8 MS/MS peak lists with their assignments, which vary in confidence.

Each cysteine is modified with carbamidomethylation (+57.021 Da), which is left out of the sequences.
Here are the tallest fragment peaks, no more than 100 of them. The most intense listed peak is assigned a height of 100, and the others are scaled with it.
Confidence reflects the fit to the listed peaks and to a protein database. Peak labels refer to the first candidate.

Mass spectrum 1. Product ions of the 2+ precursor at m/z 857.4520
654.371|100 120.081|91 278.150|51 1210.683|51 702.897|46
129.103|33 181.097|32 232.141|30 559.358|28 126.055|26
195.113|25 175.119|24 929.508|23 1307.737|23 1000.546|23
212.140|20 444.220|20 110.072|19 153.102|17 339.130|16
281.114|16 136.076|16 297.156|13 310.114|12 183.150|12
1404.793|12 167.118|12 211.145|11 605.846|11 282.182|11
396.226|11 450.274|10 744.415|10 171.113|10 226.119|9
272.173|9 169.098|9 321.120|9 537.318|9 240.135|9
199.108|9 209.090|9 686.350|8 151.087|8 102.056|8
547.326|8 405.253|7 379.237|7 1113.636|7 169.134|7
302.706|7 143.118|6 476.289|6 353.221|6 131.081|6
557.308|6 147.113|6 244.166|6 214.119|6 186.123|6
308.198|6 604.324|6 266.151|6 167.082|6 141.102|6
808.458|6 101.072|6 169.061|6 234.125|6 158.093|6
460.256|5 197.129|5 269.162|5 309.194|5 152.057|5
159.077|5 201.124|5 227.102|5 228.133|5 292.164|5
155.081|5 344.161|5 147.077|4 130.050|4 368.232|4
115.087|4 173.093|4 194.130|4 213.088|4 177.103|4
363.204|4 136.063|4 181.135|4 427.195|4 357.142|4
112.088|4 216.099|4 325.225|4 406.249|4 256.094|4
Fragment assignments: 112.088 [immonium R-NH3], 158.093 [y1-NH3], 175.119 [y1], 212.140 [b2-H3PO4], 240.135 [internal AAP], 282.182 [internal PLA], 292.164 [internal PPP], 308.198 [internal PPL], 309.194 [b3-H3PO4], 310.114 [b2], 353.221 [internal PLAA], 379.237 [internal PPLA], 405.253 [internal PPPL], 406.249 [b4-H3PO4], 450.274 [internal PPLAA], 476.289 [internal PPPLA], 547.326 [internal PPPLAA], 559.358 [y5], 605.846 [y12^2], 654.371 [y13^2], 702.897 [y14^2], 744.415 [y15-H3PO4^2], 808.458 [parent-H3PO4^2], 929.508 [y9], 1000.546 [y10], 1113.636 [y11], 1210.683 [y12], 1307.737 [y13], 1404.793 [y14]
Putative peptide: KT[Phospho]PPPLAAPSDTVLAR - 0.99
Elemental formula: C73H125N20O25P; Precursor error: +1.9 ppm; Observed mass: 1712.889 Da

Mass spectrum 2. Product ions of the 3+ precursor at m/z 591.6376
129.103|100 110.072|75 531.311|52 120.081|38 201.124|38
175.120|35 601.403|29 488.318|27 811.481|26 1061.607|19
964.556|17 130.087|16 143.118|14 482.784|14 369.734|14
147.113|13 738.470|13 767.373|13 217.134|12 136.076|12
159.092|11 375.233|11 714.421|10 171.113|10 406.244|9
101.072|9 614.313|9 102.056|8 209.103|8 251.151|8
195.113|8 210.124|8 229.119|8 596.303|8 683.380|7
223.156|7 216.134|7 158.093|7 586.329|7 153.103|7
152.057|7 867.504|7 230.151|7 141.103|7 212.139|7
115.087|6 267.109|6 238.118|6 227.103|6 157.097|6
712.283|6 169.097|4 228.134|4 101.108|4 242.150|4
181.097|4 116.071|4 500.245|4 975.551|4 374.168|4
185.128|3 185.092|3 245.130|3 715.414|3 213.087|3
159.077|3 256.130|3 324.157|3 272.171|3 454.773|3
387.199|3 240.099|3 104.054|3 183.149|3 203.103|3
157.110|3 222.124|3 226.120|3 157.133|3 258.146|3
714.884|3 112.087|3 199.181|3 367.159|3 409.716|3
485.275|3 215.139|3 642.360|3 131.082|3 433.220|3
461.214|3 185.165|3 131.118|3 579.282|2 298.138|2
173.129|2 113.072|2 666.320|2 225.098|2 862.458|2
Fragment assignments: 101.108 [a1], 102.056 [immonium E], 110.072 [immonium H], 112.087 [immonium R-NH3], 157.110 [y1-H2O], 158.093 [y1-NH3], 175.120 [y1], 212.139 [b2-H2O], 230.151 [b2], 324.157 [internal EPP], 369.734 [y6^2], 375.233 [y3], 461.214 [internal PPEH], 482.784 [y8^2], 485.275 [b5-H3PO4], 488.318 [y4], 531.311 [y9^2], 601.403 [y5], 614.313 [b6-H3PO4], 712.283 [b6], 738.470 [y6], 867.504 [y7], 964.556 [y8], 1061.607 [y9]
Putative peptide: KTS[Phospho]SVEPPEHIISLR - 0.50 / KTSS[Phospho]VEPPEHIISLR - 0.40 / KT[Phospho]SSVEPPEHIISLR - 0.10
Same sequence; the site is what is uncertain.
Observed mass: 1771.891 Da

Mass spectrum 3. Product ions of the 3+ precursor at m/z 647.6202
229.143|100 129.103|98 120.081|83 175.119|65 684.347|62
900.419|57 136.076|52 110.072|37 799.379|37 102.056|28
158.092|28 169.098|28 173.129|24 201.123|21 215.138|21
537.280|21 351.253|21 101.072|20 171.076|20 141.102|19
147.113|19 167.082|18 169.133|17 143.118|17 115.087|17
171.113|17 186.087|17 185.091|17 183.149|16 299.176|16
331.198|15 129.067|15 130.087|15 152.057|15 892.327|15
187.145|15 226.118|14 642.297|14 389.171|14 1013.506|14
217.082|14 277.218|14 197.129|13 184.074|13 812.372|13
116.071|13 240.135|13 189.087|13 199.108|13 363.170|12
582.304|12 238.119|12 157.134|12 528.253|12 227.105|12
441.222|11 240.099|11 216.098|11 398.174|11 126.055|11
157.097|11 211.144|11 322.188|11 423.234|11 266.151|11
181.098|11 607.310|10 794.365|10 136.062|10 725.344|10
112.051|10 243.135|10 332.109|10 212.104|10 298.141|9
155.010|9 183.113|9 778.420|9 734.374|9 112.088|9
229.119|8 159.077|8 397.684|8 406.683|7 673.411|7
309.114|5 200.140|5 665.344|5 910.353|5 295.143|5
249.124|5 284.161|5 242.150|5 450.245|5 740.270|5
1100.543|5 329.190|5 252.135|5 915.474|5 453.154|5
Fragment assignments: 101.072 [immonium Q], 112.088 [immonium R-NH3], 120.081 [immonium F], 158.092 [y1-NH3], 175.119 [y1], 322.188 [y2], 423.234 [y3], 441.222 [b4-H3PO4], 528.253 [b5-H3PO4], 537.280 [y4], 642.297 [b6-H3PO4], 684.347 [y5], 740.270 [b6], 799.379 [y6], 900.419 [y7], 910.353 [b8-H2O], 1013.506 [y8], 1100.543 [y9]
Putative peptide: S[Phospho]RQSSNTSLTDFNTFR - 0.45 / SRQS[Phospho]SNTSLTDFNTFR - 0.35 / SRQSS[Phospho]NTSLTDFNTFR - 0.15
Same sequence; the site is what is uncertain.
Observed mass: 1939.839 Da

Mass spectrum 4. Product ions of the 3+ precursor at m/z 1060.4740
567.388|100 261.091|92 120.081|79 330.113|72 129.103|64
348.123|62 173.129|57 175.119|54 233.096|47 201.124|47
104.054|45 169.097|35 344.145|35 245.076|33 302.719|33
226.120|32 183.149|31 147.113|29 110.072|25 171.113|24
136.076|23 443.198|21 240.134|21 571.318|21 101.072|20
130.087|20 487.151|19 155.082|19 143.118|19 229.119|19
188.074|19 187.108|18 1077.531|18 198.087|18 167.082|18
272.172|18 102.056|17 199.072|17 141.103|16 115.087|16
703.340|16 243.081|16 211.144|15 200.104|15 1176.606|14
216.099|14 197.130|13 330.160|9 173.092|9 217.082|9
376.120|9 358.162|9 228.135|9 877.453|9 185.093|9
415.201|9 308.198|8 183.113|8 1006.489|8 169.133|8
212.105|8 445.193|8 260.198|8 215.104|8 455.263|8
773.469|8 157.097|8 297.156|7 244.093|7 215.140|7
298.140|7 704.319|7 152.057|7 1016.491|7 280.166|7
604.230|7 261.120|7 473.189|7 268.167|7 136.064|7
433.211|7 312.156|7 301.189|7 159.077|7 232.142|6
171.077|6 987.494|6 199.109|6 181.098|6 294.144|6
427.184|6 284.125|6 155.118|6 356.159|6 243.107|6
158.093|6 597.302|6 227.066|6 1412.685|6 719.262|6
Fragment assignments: 101.072 [immonium Q], 102.056 [immonium E], 104.054 [immonium M], 110.072 [immonium H], 129.103 [y1-H2O], 130.087 [y1-NH3], 147.113 [y1], 233.096 [a2], 243.081 [b2-H2O], 260.198 [y2], 261.091 [b2], 308.198 [internal PPI], 330.113 [b3-H2O], 344.145 [internal EDV], 348.123 [b3], 358.162 [internal IED], 376.120 [internal MED], 443.198 [b4-H2O], 445.193 [internal SIED], 473.189 [internal EDVE], 567.388 [y5], 773.469 [y7-H3PO4], 1412.685 [y12-NH3]
Putative peptide: MESIEDVEMEDVDEVQSTIEHS[Phospho]PPIIK - 0.50 / MESIEDVEMEDVDEVQS[Phospho]TIEHSPPIIK - 0.05 / MESIEDVEMEDVDEVQST[Phospho]IEHSPPIIK - 0.05
Same sequence; the site is what is uncertain.
Observed mass: 3178.400 Da

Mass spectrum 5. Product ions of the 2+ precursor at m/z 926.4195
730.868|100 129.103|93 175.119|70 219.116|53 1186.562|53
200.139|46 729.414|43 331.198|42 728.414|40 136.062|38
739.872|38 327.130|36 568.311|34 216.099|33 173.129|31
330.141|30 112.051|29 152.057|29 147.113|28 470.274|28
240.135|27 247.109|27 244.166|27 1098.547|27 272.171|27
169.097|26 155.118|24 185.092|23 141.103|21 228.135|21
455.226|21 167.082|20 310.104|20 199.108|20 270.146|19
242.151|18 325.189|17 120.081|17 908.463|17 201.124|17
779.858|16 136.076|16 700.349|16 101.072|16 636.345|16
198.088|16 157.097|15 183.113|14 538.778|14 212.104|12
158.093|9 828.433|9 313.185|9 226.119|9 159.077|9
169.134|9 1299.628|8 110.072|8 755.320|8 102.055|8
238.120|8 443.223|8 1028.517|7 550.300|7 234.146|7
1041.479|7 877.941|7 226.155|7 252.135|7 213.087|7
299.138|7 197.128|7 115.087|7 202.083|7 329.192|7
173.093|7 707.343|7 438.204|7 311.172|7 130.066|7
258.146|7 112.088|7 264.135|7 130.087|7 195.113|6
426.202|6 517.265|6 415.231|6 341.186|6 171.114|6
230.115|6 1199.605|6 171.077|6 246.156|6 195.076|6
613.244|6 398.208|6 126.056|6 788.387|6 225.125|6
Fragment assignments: 101.072 [immonium Q], 102.055 [immonium E], 129.103 [y1-H2O], 130.087 [y1-NH3], 147.113 [y1], 198.088 [b2-H3PO4], 234.146 [y2], 313.185 [y3-H2O], 327.130 [b3-H3PO4], 331.198 [y3], 443.223 [y9-H2O^2], 455.226 [b4-H3PO4], 568.311 [b5-H3PO4], 1186.562 [y12]
Putative peptide: S[Phospho]QEKLPDAEAEAATPSK - 0.90
Elemental formula: C74H123N20O33P; Precursor error: -2.9 ppm; Observed mass: 1850.824 Da

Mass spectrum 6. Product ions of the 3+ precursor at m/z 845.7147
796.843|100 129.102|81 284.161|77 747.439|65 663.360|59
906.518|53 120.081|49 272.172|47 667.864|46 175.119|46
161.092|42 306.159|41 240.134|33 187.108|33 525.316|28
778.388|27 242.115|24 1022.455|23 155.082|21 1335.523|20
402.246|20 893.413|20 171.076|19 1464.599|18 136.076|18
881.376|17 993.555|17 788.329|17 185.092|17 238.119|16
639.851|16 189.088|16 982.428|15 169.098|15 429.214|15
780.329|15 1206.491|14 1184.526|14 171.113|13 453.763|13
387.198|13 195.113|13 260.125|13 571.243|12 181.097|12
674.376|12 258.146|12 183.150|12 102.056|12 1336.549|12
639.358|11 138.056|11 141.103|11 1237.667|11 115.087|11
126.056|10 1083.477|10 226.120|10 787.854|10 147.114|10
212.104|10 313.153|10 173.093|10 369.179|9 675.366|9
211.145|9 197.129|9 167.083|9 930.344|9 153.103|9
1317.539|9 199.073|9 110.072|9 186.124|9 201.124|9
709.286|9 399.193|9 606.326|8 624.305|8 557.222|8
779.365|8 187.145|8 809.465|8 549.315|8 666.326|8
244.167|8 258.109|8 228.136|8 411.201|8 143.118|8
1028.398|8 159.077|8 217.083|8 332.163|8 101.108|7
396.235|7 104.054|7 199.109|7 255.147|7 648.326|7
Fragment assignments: 104.054 [immonium M], 175.119 [y1], 306.159 [y2], 709.286 [y6], 780.329 [y7], 881.376 [y8], 982.428 [y9], 1028.398 [b10], 1083.477 [y10], 1184.526 [y11]
Putative peptide: SSSS[Phospho]PTISSNPLLTTTTANSSDMR - 0.35 / S[Phospho]SSSPTISSNPLLTTTTANSSDMR - 0.25 / SSS[Phospho]SPTISSNPLLTTTTANSSDMR - 0.05 / SS[Phospho]SSPTISSNPLLTTTTANSSDMR - 0.05
Same sequence; the site is what is uncertain.
Observed mass: 2534.122 Da

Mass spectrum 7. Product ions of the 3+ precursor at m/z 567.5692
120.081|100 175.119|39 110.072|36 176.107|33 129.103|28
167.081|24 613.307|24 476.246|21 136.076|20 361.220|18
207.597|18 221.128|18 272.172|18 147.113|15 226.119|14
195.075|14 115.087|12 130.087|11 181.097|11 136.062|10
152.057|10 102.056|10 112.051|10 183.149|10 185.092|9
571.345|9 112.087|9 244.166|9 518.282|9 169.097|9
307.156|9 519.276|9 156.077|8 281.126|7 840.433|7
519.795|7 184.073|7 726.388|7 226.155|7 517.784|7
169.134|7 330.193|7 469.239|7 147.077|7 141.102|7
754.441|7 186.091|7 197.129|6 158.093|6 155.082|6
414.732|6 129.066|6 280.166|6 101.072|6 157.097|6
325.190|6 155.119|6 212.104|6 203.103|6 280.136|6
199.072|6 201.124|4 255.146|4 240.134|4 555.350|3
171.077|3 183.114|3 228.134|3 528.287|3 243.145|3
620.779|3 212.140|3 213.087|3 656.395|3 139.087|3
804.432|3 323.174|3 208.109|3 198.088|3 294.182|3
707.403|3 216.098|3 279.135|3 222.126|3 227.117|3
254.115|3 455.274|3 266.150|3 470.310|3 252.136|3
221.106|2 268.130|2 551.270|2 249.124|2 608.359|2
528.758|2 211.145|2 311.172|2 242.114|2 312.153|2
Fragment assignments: 102.056 [immonium E], 110.072 [immonium H], 112.087 [immonium R-NH3], 120.081 [immonium F], 158.093 [y1-NH3], 175.119 [y1], 221.128 [a2], 249.124 [b2], 307.156 [y5^2], 361.220 [y3], 476.246 [y4], 528.758 [y9^2], 613.307 [y5], 620.779 [y11-H3PO4^2], 726.388 [y6], 840.433 [y7]
Putative peptide: FTNS[Phospho]DSENLHDSVR - 0.95
Elemental formula: C66H102N21O30P; Precursor error: +1.1 ppm; Observed mass: 1699.686 Da

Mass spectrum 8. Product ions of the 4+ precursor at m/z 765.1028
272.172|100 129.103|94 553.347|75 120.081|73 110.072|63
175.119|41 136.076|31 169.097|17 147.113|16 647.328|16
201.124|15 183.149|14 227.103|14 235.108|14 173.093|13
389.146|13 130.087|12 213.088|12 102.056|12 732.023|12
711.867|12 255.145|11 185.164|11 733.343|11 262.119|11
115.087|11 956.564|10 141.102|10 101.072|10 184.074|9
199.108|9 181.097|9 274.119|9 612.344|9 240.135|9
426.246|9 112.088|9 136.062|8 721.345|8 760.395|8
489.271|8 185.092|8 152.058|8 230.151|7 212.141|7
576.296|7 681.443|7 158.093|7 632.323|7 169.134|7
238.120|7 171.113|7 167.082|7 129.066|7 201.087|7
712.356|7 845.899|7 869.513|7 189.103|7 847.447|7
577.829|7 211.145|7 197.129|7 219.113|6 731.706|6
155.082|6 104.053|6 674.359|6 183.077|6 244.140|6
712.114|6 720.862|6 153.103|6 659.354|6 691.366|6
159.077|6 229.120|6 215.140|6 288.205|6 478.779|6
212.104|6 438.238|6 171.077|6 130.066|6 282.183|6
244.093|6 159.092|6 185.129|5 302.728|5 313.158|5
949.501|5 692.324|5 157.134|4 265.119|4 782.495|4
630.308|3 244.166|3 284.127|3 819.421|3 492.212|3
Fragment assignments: 101.072 [immonium Q], 110.072 [immonium H], 112.088 [immonium R-NH3], 158.093 [y1-NH3], 175.119 [y1], 212.104 [internal GGP], 244.140 [b2], 255.145 [y2-NH3], 272.172 [y2], 282.183 [internal PAL], 313.158 [b3-H3PO4], 426.246 [b4-H3PO4], 478.779 [y9^2], 553.347 [y5], 577.829 [y11^2], 612.344 [y12-H3PO4^2], 681.443 [y6], 691.366 [b6-H3PO4], 692.324 [b12-H3PO4^2], 711.867 [y13^2], 782.495 [y7], 819.421 [b7-H3PO4], 869.513 [y8], 956.564 [y9]
Putative peptide: RSS[Phospho]IHQQQQHNGGPTS[Phospho]PTSSTKPALPR - 0.65 / RS[Phospho]SIHQQQQHNGGPTS[Phospho]PTSSTKPALPR - 0.10 / RSS[Phospho]IHQQQQHNGGPT[Phospho]SPTSSTKPALPR - 0.05
Same sequence; the site is what is uncertain.
Observed mass: 3056.382 Da

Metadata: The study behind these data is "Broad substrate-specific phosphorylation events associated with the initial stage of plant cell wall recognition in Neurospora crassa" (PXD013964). In terms of species, the sample is from Neurospora crassa. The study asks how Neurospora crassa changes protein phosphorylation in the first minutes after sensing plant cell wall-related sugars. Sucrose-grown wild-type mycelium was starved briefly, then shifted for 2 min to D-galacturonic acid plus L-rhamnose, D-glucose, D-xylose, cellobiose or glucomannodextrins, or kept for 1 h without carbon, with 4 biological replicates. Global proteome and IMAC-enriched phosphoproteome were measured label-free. Protein cleavage by trypsin. Which instrument? Q Exactive.